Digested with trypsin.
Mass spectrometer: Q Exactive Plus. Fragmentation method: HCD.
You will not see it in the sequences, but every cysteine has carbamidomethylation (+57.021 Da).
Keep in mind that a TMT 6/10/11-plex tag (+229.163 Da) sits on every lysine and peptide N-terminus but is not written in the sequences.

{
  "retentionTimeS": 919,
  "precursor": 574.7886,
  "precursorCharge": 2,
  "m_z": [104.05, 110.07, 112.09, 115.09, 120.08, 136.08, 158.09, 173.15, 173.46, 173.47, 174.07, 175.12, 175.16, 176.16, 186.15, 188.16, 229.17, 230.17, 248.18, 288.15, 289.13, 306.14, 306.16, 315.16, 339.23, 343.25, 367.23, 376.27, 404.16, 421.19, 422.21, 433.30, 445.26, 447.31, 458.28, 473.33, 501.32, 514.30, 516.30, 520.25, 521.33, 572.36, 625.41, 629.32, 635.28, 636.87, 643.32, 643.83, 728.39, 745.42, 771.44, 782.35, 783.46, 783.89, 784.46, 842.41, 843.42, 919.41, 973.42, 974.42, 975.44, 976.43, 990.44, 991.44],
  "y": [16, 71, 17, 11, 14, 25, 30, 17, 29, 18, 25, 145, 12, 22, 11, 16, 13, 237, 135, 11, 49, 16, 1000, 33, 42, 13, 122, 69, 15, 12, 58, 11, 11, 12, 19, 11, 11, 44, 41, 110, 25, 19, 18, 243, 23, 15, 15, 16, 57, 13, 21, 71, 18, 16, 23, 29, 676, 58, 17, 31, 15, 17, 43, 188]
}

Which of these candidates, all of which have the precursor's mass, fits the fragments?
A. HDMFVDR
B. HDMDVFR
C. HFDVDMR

HFDVDMR, option C. The number of matched b and y ions is 3 for A, 3 for B and 12 for C.

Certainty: almost certain
Assignments:
175.12,y1
306.16,y2
421.19,y3
520.25,y4
635.28,y5
782.35,y6
367.23,b1
514.30,b2
629.32,b3
728.39,b4
843.42,b5
422.21,b5²⁺
158.09,y1-NH3
288.15,y2-H2O
289.13,y2-NH3
404.16,y3-NH3
339.23,a1
104.05,immonium M
110.07,immonium H
112.09,immonium R-NH3
120.08,immonium F
230.17,cleaved tag